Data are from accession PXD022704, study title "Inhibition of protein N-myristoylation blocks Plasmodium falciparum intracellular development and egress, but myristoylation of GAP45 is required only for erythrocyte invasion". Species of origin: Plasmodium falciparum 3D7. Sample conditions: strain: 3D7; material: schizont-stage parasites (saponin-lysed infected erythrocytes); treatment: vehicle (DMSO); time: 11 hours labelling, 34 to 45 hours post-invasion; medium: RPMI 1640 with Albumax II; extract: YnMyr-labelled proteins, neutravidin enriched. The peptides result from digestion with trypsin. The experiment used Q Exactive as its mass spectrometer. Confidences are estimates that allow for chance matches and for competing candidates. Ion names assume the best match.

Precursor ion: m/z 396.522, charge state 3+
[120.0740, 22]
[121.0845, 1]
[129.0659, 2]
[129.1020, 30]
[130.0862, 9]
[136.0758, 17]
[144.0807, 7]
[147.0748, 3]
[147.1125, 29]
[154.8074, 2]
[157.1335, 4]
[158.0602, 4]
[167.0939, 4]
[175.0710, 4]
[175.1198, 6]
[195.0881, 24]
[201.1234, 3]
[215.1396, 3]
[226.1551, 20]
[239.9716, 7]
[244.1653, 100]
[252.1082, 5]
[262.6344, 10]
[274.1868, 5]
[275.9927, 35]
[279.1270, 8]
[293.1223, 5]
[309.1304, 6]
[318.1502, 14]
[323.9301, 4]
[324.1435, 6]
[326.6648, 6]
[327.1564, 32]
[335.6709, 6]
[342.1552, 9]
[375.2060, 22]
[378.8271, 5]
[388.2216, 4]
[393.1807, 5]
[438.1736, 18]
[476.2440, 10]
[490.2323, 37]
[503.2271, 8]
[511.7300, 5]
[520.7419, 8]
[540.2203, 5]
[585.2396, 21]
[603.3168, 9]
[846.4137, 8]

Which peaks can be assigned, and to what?
y1 +K (147.11) | y2 +P (244.17) | y3 +M (375.21) | y4 +D (490.23) | y5 +L (603.32) | y9(2+) (520.74) | b3 +FGH (342.16) | b5 +NE (585.24) | b5(2+) (293.12) | y1-H2O (129.10) | y1-NH3 (130.09) | y2-H2O (226.16) | b3-H2O (324.14) | int. GH-CO (167.09) | int. GH (195.09) | int. HN (252.11) | int. GHN (309.13) | int. GHNE (438.17)

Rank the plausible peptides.
FGHNELDMPK [confident]

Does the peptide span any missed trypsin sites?
Missed sites: 0.

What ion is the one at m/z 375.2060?
The ion y3 accounts for m/z 375.2060: the last 3 residues (MPK), charge 1+.

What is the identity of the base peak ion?
At m/z 244.1653: y2, corresponding to the last 2 residues (PK), charge 1+.

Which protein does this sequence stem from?
2-oxoglutarate dehydrogenase E1 component (PF3D7_0820700, Q8I6S5), residues 514 to 523.